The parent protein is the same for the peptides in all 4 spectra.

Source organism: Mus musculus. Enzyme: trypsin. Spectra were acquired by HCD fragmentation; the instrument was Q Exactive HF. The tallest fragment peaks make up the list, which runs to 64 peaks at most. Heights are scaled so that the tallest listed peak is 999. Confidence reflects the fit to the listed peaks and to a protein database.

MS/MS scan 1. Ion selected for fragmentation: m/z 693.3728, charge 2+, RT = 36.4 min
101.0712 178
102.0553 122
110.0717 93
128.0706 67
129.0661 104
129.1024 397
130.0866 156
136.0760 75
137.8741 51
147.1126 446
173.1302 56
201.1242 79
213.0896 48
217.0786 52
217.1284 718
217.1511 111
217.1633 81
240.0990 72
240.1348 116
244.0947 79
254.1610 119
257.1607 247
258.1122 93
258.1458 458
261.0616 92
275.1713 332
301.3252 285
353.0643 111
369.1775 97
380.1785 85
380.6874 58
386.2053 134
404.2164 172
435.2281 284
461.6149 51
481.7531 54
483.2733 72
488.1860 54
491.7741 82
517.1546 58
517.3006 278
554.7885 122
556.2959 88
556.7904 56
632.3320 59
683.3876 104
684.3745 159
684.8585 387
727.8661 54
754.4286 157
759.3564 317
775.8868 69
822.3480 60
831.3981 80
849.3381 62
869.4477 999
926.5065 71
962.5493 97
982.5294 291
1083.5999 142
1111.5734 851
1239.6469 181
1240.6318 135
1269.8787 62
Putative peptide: PRQTSLADLEQK, probability 99%
Interpreted peaks: 101.07 immonium Q, 102.06 immonium E, 129.10 y1-H2O+, 130.09 y1-NH3+, 147.11 y1+, 173.13 internal SL-CO, 201.12 internal SL, 240.10 internal EQ-H2O, 254.16 b2+, 257.16 y2-H2O+, 258.11 internal EQ, 258.15 y2-NH3+, 275.17 y2+, 386.21 y3-H2O+, 404.22 y3+, 435.23 b8++, 483.27 b4+, 491.77 b9++, 517.30 y4+, 556.30 b10++, 632.33 y5+, 683.39 b6+, 684.37 prec-H2O++, 684.86 prec-NH3++, 754.43 b7+, 869.45 b8+, 982.53 b9+, 1111.57 b10+, 1239.65 b11+

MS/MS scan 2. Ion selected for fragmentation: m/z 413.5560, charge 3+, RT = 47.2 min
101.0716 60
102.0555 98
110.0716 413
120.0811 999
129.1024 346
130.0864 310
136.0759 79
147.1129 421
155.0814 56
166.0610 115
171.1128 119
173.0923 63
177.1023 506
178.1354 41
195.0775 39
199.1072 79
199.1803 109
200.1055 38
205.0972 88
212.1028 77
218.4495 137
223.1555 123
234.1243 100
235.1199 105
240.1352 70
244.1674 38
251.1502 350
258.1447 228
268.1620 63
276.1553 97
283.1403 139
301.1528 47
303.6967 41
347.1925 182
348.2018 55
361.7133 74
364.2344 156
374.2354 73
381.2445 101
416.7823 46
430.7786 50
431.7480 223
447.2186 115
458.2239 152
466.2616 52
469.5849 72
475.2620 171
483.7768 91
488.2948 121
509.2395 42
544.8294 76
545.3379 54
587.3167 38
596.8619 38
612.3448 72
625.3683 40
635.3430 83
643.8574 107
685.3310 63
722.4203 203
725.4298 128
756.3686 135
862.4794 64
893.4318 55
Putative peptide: GFNPTPHLVEK, probability 99%
Interpreted peaks: 102.06 immonium E, 110.07 immonium H, 120.08 immonium F, 129.10 y1-H2O+, 130.09 y1-NH3+, 147.11 y1+, 177.10 a2+, 205.10 b2+, 258.14 y2-H2O+, 276.16 y2+, 348.20 internal PHL, 361.71 y6++, 625.37 y5+, 722.42 y6+

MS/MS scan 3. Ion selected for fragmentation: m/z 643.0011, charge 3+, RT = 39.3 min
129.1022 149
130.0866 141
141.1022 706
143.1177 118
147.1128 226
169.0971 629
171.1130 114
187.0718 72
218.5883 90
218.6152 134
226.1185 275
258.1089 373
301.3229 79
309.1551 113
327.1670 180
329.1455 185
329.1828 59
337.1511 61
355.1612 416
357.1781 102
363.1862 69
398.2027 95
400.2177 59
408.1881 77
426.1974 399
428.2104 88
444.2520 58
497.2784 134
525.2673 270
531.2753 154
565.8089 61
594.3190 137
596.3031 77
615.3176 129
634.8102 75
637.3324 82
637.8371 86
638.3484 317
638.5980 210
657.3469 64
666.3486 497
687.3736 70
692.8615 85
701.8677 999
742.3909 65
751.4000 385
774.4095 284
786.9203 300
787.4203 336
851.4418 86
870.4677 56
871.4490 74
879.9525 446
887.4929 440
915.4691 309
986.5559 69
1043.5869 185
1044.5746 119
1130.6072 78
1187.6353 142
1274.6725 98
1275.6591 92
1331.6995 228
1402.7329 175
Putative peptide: PAGEAVAGSGSGVLSRPASEK, probability 99%
Interpreted peaks: 129.10 y1-H2O+, 130.09 y1-NH3+, 141.10 a2+, 143.12 internal AV-CO, 147.11 y1+, 169.10 b2+, 171.11 internal AV, 187.07 internal GE, 226.12 b3+, 258.11 internal AGE, 327.17 a4+, 329.15 internal AGEA, 337.15 b4-H2O+, 355.16 b4+, 357.18 internal GEAV, 363.19 y3+, 398.20 a5+, 408.19 b5-H2O+, 426.20 b5+, 444.25 y8++, 525.27 b6+, 531.28 y5+, 565.81 y11++, 594.32 y12++, 596.30 b7+, 637.84 y13++, 657.35 y14-H2O++, 666.35 y14++, 687.37 y6+, 692.86 y15-H2O++, 701.87 y15++, 742.39 y16-H2O++, 751.40 y16++, 774.41 y7+, 786.92 y17++, 787.42 y17++ isotope, 851.44 y18++, 870.47 y8-NH3+, 879.95 y19++, 887.49 y8+, 915.47 y20++, 986.56 y9+, 1043.59 y10+, 1130.61 y11+, 1187.64 y12+, 1274.67 y13+, 1331.70 y14+, 1402.73 y15+

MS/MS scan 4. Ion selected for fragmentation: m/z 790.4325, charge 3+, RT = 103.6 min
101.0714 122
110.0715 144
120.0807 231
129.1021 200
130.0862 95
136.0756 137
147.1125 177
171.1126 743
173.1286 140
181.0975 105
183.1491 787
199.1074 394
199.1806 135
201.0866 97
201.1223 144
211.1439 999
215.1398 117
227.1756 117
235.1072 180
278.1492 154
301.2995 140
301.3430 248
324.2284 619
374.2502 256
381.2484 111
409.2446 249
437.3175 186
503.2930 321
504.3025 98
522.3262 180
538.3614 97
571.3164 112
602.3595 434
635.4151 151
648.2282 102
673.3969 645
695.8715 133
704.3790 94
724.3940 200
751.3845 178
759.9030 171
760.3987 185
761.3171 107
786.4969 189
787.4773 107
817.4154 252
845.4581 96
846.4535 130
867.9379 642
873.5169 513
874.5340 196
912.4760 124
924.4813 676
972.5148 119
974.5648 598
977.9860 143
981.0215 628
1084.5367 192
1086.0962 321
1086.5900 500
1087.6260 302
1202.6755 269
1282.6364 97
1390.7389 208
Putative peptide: PTPIILTDQGMDLTSLAVEARK, probability 99%
Interpreted peaks: 101.07 immonium Q, 129.10 y1-H2O+, 130.09 y1-NH3+, 147.11 y1+, 171.11 a2+, 173.13 internal SL-CO, 181.10 b2-H2O+, 183.15 internal PI-CO, 199.11 b2+, 199.18 internal II-CO, 201.09 internal EA, 201.12 internal SL, 211.14 internal PI, 215.14 internal LT, 227.18 internal II, 278.15 b3-H2O+, 324.23 internal PII, 374.25 y3+, 381.25 a4+, 409.24 b4+, 503.29 y4+, 522.33 b5+, 538.36 internal PIILT, 602.36 y5+, 635.42 b6+, 673.40 y6+, 695.87 y13++, 724.39 y20+++, 751.38 y14-NH3++, 759.90 y14++, 760.40 y14++ isotope, 817.42 y15++, 867.94 y16++, 873.52 y8+, 924.48 y17++, 972.51 y18-NH3++, 974.56 y9+, 981.02 y18++, 1086.10 y20++, 1086.59 y20++ isotope, 1202.68 y11+, 1282.64 b12+, 1390.74 y13+

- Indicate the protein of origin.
  Protein bassoon (Bsn, O88737).